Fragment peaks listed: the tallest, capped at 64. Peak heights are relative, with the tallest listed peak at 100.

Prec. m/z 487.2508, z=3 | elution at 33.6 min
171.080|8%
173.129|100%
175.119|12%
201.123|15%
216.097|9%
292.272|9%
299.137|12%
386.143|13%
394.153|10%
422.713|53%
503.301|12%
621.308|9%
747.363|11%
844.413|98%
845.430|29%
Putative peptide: TVQSTVPEDAEKR
Match confidence: good, 90%
Mods: none | Chemical formula: C60H102N18O24 | Precursor mass error: -0.6 ppm | Matched intensity: 77% | Cleavages seen: 4 of 12 | Protein: Dedicator of cytokinesis protein 11 (Dock11, A2AF47) | Species: Mus musculus | Precursor neutral mass: 1458.731 Da
Marked peaks:
| m/z | ion |
|---|---|
| 175.119 | y1 |
| 747.363 | y6 |
| 844.413 | y7 |
| 422.713 | y7++ |
| 201.123 | b2 |
| 621.308 | y11-H2O++ |
| 173.129 | a2 |
| 216.097 | internal QS |

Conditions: This one is from Mus musculus. The proteins had been digested by trypsin. For these measurements the instrument was Orbitrap Exploris 480 and fragmentation was done by HCD.